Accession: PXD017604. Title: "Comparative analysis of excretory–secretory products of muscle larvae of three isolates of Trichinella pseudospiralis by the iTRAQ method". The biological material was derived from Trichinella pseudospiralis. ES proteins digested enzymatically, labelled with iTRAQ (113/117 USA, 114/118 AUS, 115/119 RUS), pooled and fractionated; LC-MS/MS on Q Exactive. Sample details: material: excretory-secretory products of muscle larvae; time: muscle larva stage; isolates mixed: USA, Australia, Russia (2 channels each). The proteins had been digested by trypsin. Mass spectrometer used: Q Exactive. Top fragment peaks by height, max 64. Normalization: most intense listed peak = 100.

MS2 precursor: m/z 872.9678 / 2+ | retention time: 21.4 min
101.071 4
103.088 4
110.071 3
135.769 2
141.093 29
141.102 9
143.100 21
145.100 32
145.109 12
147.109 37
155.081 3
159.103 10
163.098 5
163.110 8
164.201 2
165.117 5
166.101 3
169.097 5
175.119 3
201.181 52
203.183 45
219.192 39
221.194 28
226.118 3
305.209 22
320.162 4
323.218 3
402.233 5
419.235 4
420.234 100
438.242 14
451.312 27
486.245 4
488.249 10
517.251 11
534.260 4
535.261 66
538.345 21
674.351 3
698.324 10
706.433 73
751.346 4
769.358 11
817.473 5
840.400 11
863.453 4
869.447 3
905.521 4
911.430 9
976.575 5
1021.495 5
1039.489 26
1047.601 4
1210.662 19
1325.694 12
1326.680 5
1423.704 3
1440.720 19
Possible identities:
1. [iTRAQ8plex]-N[Deamidated]N[Deamidated]YAAAQPASK[iTRAQ8plex] 99%
Chemical formula: C62[13C]14H121N19[15N]2O25 | Monoisotopic mass: 1743.9253 Da | Precursor mass error: -2.4 ppm | Share of listed intensity explained: 51% | Cleavages seen: 9 of 10 | Stretches of unproven order: P8-A9
Explained peaks:
  101.071 Imm-Q
  141.102 internal-PA-CO
  169.097 internal-PA
  226.118 internal-QP
  305.209 intact tag
  420.234 b1
  451.312 y1
  517.251 b2-H2O
  535.261 b2
  538.345 y2
  698.324 b3
  706.433 y4
  751.346 b4-H2O
  769.358 b4
  817.473 y5-NH3
  840.400 b5
  905.521 y6
  911.430 b6
  1039.489 b7
  1047.601 y8
  1210.662 y9
  1325.694 y10